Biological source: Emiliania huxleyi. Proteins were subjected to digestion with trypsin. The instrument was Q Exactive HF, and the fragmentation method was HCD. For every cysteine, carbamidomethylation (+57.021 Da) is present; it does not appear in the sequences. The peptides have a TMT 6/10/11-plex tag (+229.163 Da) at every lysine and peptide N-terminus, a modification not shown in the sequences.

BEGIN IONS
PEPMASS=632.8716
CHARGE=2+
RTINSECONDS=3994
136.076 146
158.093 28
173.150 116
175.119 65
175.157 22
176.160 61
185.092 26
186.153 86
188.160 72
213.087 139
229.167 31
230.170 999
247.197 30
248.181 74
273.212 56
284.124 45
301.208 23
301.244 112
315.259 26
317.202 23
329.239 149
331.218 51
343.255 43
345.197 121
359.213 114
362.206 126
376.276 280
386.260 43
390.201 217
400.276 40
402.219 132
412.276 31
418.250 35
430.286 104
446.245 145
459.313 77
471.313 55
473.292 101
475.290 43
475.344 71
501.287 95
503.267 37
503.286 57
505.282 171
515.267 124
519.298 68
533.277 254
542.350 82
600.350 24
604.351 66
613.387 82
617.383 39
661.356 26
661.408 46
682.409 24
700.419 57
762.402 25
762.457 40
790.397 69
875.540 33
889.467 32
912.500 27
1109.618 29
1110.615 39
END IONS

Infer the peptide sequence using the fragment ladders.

Precursor m/z 632.8716 at 2+ works out to 1263.729 Da neutral mass.

y fragments, read from the C-terminus, starting with one water and one proton (19.018):
y1 376.276: +357.258 = K(+229.16)
y2 475.344: +99.068 = V
y? 661.408: +186.064 = a gap that could be W, or A + D, or E + G
y? 762.457: +101.049 = T
y? 875.540: +113.083 = L/I
Remainder from the last y ion to MH+: 389.20 = C(+57.02) with the terminal +229.16

b series, read from the N-terminus, starting from a proton (1.007):
b1 390.201: +389.194 = C(+57.02) with the terminal +229.16
b2 503.286: +113.085 = L/I
b4 661.356: +158.070 = a gap that could be A + S, or G + T
b5 790.397: +129.041 = E
b6 889.467: +99.070 = V
How far from the last b ion to MH+ minus water? 357.26 = K(+229.16)

Given the precursor mass, the b ion at 661.356 and the y ion at 661.408 break bonds that are 57.02 apart: G

The peptide CLTGEVK is the match, with a theoretical mass of 1263.726 Da. The mass differences alone cannot distinguish L from I.

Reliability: 99%
Assignments:
ion	m/z
whole tag	230.170
a1	362.206
y1	376.276
b1	390.201
a2	475.290
y2	475.344
b2	503.286
b4	661.356
y4	661.408
a5	762.402
y5	762.457
b5	790.397
y6	875.540
b6	889.467